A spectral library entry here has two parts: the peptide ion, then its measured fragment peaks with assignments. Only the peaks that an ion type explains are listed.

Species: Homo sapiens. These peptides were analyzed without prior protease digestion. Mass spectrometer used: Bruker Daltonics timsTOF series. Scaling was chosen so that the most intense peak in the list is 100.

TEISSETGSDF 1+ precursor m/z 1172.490
518.232:28 "b5"
647.284:21 "b6"
748.338:34 "b7"
787.311:42 "b8-18"
805.345:34 "b8"
874.356:47 "b9-18"
942.379:60 "y9"
1007.407:21 "b10"
1155.460:100 "precursor-17"
How sure: 99%

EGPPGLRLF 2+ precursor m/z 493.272
537.349:2 "int PGLRL"
548.351:7 "y4"
605.369:26 "y5"
702.424:100 "y6"
799.475:23 "y7"
856.502:3 "y8"
985.546:3 "precursor"
How sure: 99%